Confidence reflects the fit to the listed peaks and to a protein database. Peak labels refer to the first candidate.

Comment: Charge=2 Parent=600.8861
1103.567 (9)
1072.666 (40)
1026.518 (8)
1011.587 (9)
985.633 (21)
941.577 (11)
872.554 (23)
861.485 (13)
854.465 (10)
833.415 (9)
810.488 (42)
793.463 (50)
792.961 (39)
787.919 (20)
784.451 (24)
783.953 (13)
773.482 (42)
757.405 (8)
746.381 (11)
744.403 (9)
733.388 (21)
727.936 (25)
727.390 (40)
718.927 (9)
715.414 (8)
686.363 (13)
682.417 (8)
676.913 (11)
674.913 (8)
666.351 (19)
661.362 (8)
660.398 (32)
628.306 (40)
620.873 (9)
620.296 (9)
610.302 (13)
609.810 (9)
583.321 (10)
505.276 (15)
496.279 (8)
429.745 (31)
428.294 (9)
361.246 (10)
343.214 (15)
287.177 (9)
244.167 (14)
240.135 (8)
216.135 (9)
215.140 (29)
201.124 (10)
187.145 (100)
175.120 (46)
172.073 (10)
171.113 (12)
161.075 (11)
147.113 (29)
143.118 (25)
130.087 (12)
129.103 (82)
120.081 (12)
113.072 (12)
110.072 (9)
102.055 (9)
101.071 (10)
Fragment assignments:
147.113 y1
361.246 y3
660.398 y6
773.482 y7
872.554 y8
985.633 y9
1072.666 y10
216.135 b2
428.294 b4
941.577 b9
129.103 y1-H2O
130.087 y1-NH3
102.055 E immonium
Assignment: KSLVLGEITIK
Conf.: very high
Formula: C55H101N13O16
Calculated monoisotopic mass: 1199.7489 Da
Intensity explained: 26%
Apparently also in the isolation window: ENRLDVVSGVLDNQKLDQTTR, 4+, precursor 600.82. Ions: y1 175.120, y4 505.276, b5 628.306, y6 733.388, y7 861.485

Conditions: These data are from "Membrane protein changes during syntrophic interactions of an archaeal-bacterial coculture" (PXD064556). Organisms in this study: Nitratidesulfovibrio vulgaris str. Hildenborough and Methanococcus maripaludis S2. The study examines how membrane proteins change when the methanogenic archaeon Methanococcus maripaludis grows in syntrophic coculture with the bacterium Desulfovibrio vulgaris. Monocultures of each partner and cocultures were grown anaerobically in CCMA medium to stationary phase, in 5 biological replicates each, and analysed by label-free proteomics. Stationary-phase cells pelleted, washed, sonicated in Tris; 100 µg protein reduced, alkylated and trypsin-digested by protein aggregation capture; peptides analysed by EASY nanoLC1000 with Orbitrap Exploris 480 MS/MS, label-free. Recorded for this sample: material: whole cells; medium: CCMA medium, anaerobic, 37 °C; time: stationary phase. The protease here was trypsin. Instrument: Orbitrap Exploris 480; fragmentation: HCD.